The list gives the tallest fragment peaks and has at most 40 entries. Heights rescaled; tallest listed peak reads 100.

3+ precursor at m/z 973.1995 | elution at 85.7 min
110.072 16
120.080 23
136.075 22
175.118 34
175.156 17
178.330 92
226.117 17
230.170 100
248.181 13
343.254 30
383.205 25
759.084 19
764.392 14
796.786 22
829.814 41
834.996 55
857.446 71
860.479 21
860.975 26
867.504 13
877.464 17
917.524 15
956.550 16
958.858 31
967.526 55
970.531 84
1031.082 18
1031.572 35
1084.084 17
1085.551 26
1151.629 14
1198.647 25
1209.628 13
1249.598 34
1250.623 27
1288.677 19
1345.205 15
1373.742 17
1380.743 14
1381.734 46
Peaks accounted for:
120.080  immonium F
175.118  y1
226.117  internal PQ
230.170  whole tag
343.254  b1
383.205  y3-NH3
764.392  b4
834.996  y13(2+)
857.446  y8
860.479  b10(2+)
860.975  b10(2+) iso1
877.464  b5
956.550  y15(2+)
967.526  parent-NH3(3+)
970.531  y9
1031.082  b13(2+)
1085.551  y10
1198.647  y11
1249.598  b8
Interpretation: (tmt)-LNC(cam)FLEQDLK(tmt)LDIPTGTTPQR
Probability: 99%
Not ruled out: nothing close
Mods: a TMT 6/10/11-plex tag on the N-terminus, carbamidomethylation on C3 and a TMT 6/10/11-plex tag on K10
Calculated mass: 2916.5785 Da
Precursor mass error: -0.6 ppm
Intensity explained: 57%
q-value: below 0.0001
Taxon: Homo sapiens
Neutral mass: 2916.577 Da

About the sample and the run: Sample source (organism): Homo sapiens. Sample conditions: material: cultured cells. The proteins were cleaved with trypsin. MS2 spectra: HCD, acquired on Orbitrap Fusion Lumos.